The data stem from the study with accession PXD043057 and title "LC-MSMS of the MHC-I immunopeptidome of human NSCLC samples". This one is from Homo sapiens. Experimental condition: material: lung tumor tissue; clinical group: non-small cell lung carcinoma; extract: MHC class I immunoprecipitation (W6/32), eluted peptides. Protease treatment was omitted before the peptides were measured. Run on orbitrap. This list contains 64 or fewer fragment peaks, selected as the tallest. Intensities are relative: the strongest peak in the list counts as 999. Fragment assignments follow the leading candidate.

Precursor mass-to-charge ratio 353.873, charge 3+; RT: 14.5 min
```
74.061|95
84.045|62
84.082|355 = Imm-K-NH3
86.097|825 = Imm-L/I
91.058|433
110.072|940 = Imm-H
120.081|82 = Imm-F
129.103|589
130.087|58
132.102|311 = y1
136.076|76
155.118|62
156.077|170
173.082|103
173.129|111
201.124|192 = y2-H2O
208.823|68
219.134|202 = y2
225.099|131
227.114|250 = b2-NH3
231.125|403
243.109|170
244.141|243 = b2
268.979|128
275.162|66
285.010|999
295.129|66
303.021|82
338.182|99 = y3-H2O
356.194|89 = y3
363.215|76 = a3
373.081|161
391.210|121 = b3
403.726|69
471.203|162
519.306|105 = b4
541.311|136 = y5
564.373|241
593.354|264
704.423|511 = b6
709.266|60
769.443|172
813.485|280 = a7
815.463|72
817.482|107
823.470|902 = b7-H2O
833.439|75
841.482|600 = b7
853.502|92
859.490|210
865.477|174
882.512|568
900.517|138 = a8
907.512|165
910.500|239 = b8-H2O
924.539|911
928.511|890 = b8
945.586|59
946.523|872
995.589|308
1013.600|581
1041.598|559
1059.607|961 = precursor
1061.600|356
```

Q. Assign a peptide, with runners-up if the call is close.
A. SRFKGKHSL (confidence 99%)

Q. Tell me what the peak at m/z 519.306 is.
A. m/z 519.306 is assigned as b4, that is, the first 4 residues (SRFK), charge 1+.

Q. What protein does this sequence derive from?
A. CD2 antigen cytoplasmic tail-binding protein 2 (CD2BP2, O95400), residues 39 to 47.